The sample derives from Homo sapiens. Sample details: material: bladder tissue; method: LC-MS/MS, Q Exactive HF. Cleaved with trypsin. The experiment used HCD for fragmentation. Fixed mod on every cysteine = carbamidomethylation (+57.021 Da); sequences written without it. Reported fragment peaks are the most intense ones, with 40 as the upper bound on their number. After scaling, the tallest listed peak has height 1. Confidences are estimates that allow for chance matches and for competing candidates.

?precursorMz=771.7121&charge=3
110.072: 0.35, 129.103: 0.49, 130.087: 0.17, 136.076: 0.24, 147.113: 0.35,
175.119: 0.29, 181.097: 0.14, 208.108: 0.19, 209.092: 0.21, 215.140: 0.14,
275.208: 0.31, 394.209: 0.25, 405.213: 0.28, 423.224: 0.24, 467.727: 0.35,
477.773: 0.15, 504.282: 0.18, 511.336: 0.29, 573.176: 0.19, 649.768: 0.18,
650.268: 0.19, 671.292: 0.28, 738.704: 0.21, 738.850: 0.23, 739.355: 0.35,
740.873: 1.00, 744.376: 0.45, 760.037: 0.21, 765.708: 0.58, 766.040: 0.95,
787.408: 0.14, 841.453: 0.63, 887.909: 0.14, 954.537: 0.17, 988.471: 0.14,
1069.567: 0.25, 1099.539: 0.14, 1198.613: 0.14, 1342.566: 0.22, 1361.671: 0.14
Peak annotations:
y1 +K	147.113
y2 +K	275.208
y4 +HV	511.336
y7 +SQD	841.453
y8 +I	954.537
y8 2+	477.773
y9 +D	1069.567
y10 +E	1198.613
y11 +Y	1361.671
y14 2+ +EHM(ox)	887.909
y1-H2O	129.103
y1-NH3	130.087
b2-H2O	208.108
b2-NH3	209.092
b4-NH3	423.224
b7-H2O	787.408
b7-H2O 2+	394.209
b8-H2O 2+	467.727
b11-NH3	1342.566
b11-H2O 2+	671.292
prec-H2O 3+	765.708
prec-NH3 3+	766.040
LT internal	215.140
imm. H	110.072
imm. Y	136.076
ID: QPLTVEHM(ox)YEDISQDHVKK
Chance of being right: 0.99
Molecular formula: C100H157N27O34S; Theoretical neutral mass: 2312.1107 Da; Protein: Ubiquitin-like-conjugating enzyme ATG3 (ATG3, Q9NT62); Protein positions: 225-243; Organism: Homo sapiens; Measured neutral mass: 2312.114 Da